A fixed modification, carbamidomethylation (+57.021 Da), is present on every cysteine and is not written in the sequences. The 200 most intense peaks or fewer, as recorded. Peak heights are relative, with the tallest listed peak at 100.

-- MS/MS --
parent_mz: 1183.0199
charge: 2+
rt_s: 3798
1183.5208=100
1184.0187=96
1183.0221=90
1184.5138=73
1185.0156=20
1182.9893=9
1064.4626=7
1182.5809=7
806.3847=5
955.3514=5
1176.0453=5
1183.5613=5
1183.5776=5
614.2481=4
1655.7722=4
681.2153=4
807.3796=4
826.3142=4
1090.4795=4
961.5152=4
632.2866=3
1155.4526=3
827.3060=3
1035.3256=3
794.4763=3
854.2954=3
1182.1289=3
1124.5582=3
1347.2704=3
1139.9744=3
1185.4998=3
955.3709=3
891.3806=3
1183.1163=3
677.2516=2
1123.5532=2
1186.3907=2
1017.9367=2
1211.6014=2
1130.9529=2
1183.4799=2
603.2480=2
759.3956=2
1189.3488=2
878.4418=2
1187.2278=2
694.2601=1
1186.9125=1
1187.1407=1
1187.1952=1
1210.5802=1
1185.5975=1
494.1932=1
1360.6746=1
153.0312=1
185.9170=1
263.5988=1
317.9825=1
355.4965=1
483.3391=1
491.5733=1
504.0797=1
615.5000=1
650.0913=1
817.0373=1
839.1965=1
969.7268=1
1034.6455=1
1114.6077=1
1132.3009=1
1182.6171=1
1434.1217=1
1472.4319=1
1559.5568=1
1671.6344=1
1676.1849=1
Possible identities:
#1 NAFACFDEEASGFIHEDHLR, strong
Chemical formula: C103H145N29O34S; Theoretical neutral mass: 2364.0229 Da; Precursor mass error: +1.0 ppm; Explained intensity: 5%; Cleavages seen: 6 of 19; Species: Homo sapiens; Observed mass: 2364.025 Da; Order not shown by the fragments: N1-A2, F3-D7, E9-A10, G12-I14, H15-R20
Ion assignments: 694.2601 [b6-17]; 806.3847 [y6]; 826.3142 [b7]; 955.3709 [b8]; 1090.4795 [y18^2]; 1123.5532 [y9]; 1124.5582 [y9 isotope]; 1155.4526 [b10]; 1210.5802 [y10]

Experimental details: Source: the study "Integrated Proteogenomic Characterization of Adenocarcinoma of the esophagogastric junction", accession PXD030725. Sampled organism(s): Homo sapiens. Sample conditions: material: esophagogastric junction tissue. The digest was prepared with trypsin. Data were collected on autoflex.